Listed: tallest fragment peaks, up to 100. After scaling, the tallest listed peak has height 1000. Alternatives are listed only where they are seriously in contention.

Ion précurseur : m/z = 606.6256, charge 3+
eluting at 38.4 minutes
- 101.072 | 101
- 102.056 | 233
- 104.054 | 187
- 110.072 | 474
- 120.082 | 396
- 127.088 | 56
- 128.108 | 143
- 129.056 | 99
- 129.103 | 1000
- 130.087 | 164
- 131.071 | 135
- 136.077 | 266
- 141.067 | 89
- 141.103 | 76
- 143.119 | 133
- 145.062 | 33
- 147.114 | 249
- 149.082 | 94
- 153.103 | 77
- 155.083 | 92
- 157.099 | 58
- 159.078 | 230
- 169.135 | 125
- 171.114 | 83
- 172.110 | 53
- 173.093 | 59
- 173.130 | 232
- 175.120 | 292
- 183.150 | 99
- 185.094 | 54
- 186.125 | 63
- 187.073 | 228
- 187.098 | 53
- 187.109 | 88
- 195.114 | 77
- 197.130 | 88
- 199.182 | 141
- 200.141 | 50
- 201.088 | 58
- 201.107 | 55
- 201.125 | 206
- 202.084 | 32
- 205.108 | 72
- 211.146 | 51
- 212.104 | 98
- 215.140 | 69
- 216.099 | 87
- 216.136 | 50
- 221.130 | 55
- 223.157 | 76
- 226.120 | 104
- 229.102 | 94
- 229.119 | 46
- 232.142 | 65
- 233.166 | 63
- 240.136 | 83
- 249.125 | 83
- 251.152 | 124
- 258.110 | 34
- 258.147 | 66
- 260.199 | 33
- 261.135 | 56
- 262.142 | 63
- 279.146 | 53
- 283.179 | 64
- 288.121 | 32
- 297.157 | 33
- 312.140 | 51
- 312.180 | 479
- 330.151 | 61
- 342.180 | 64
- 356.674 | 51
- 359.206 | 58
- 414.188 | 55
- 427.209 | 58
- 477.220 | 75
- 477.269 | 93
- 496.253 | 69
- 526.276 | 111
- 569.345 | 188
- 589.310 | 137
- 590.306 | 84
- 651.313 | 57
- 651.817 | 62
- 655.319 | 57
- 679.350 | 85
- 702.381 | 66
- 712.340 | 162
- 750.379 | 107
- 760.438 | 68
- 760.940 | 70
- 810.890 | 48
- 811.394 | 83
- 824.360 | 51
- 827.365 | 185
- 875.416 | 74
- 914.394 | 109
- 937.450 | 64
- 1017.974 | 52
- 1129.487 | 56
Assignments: y1 +R 175.120, y2 +H 312.180, y3 +D 427.209, y4 +V 526.276, y5 +E 655.319, y6 +G 712.340, y6(2+) 356.674, y7 +N[Deamidated] 827.365, y7(2+) 414.188, y8 +S 914.394, y10 +TN 1129.487, b2 +VP 197.130, a2 169.135, internal-PMT-18 312.140, internal-PMT 330.151, internal-PMTF 477.220, internal-PMTFI 590.306, imm. E 102.056, imm. M 104.054, imm. H 110.072, imm. F 120.082
Candidates: {"VPMTFITNSN[Deamidated]GEVDHR": "99%"}
PTMs: deamidation on N10
Formula: C77H120N22O27S
Mass error: +7.5 ppm
Intensity explained: 30%
Bonds covered: 10 of 15
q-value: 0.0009
Source protein: Zinc finger protein 281 (ZNF281, Q9Y2X9)
Location: 845-860
Stretches of unproven order: V1-P2, M3-I6, T7-N8

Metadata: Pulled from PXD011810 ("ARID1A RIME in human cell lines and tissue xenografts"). Sample source (organism): Homo sapiens. The study identifies chromatin-bound proteins interacting with ARID1A, BRG1 and estrogen receptor alpha in MCF7 breast cancer cells, and with estrogen receptor alpha in ER-positive patient-derived xenografts, using RIME (rapid immunoprecipitation mass spectrometry of endogenous proteins). IgG pull-downs serve as controls, and xenograft samples were quantified by TMT-multiplexed qPLEX-RIME. Sample details: treatment: BRG1 immunoprecipitation; extract: chromatin-bound proteins (RIME); method: Q Exactive HF, data-dependent MS2, label-free. The protease here was trypsin. Ions fragmented via HCD.